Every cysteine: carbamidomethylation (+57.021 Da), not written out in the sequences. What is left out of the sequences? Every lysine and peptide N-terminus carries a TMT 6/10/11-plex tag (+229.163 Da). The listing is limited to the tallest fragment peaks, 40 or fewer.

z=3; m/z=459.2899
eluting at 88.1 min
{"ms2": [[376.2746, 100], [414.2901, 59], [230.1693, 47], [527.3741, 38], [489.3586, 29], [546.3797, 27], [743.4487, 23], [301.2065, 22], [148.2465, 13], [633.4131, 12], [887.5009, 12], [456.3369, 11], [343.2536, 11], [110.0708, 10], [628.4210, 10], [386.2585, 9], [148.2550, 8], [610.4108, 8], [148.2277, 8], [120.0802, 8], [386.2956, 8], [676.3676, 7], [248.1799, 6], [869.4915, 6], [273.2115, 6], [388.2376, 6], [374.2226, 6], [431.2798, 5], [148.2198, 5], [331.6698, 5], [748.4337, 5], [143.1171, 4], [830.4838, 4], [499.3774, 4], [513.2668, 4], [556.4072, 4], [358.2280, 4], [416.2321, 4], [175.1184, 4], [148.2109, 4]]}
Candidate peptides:
* ALITDSGLK [confident, 99%]
Chemical formula: C56[13C]8H112N12[15N]2O18
Calculated mass: 1374.8488 Da
Cleavages seen: 8 of 8
Protein match: Succinate--CoA ligase [ADP-forming] subunit beta, mitochondrial (SUCLA2, A0ABI7ZC75)
Protein positions: 422-430
Order taken from the database: none
Fragment ions: {"376.27": "y1", "489.36": "y2", "546.38": "y3", "633.41": "y4", "748.43": "y5", "301.21": "b1", "414.29": "b2", "527.37": "b3", "628.42": "b4", "743.45": "b5", "830.48": "b6", "887.50": "b7", "610.41": "b4-H2O", "869.49": "b7-H2O", "273.21": "a1", "386.30": "a2", "499.38": "a3", "230.17": "whole tag"}

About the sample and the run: The biological material was derived from Felis catus. Conditions of this sample: material: kidney cortex. The proteins underwent trypsin digestion. Instrument of acquisition: Orbitrap Fusion Lumos.